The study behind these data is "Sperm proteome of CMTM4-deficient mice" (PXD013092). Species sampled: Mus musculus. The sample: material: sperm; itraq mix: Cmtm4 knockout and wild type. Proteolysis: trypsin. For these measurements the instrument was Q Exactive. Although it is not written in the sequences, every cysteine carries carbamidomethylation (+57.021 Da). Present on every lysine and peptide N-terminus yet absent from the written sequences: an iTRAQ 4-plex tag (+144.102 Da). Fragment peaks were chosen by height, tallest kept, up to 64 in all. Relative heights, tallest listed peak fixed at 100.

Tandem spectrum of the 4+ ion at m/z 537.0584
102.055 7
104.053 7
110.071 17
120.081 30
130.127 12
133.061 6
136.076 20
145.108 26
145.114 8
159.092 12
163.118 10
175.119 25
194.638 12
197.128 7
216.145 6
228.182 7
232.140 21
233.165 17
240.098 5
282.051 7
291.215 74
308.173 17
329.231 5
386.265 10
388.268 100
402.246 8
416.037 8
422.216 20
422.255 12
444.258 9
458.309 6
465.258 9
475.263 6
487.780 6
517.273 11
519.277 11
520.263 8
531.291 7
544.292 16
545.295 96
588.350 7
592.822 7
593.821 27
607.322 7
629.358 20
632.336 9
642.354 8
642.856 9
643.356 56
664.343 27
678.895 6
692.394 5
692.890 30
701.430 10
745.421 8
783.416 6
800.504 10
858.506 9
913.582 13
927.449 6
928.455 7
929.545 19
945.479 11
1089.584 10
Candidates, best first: {"PYAKPEDPVVMEIPK": "90%"}
Molecular formula: C91[13C]9H161N20[15N]3O26S
Precursor error: +6.0 ppm
Explained intensity: 47%
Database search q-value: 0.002
Source protein: Aldo-keto reductase family 1 member B7 (Akr1b7, P21300)
Position in protein: 219-233
Taxon: Mus musculus
Labelled peaks: 102.06 imm(E) | 104.05 imm(M) | 136.08 imm(Y) | 145.11 whole tag | 194.64 y2^2 | 197.13 PV internal | 291.22 y1 | 388.27 y2 | 487.78 b6^2 | 545.30 b7^2 | 593.82 b8^2 | 643.36 b9^2 | 692.89 b10^2 | 1089.58 b7